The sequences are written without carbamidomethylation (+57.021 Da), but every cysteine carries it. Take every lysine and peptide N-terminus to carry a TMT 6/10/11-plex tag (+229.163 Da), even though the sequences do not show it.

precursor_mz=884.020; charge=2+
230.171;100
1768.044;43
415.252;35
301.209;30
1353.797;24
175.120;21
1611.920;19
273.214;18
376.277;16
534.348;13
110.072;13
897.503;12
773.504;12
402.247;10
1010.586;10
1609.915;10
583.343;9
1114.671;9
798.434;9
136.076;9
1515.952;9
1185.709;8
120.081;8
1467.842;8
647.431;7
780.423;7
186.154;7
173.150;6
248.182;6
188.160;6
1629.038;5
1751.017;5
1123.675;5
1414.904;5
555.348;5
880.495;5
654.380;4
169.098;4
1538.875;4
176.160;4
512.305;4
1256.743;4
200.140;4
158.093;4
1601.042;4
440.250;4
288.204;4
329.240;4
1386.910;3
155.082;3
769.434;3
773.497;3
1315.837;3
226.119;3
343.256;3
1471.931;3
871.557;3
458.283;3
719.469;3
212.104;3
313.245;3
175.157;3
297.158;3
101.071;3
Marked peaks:
158.093	y_1-NH3
175.120	y_1
230.171	whole tag
273.214	a_1
288.204	y_2
297.158	internal-PAAG
301.209	b_1
402.247	y_3
415.252	b_2
512.305	b_3
555.348	a_4
583.343	b_4
654.380	b_5
780.423	b_7-H2O
798.434	b_7
897.503	b_8
1010.586	b_9
1123.675	b_10
Putative peptide: ANPAAGSVILLENLR [near certain]
Mods: only the fixed ones | Calculated mass: 1766.0253 Da | Explained intensity: 47% | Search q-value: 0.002 | Species: Homo sapiens | Peptide ends: one end was not made by the enzyme

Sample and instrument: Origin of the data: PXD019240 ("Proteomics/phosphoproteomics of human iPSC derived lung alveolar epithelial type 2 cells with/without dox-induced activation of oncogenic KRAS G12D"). Organism(s): Homo sapiens. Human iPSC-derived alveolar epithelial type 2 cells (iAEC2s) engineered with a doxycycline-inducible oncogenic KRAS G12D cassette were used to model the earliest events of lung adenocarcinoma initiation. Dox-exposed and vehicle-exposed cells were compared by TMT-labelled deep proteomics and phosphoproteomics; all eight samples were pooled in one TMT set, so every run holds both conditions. Recorded for this sample: strain: iPSC line with NKX2-1 GFP and SFTPC tdTomato reporters; material: iPSC-derived alveolar epithelial type 2 cells; genotype: doxycycline-inducible KRAS G12D in AAVS1; extract: whole proteome; tmt mix: doxycycline vs vehicle. The proteins underwent trypsin digestion. The measurements were made on Q Exactive HF-X. Fragment m/z values are singly charged equivalents where a charge could be assigned, and as recorded otherwise.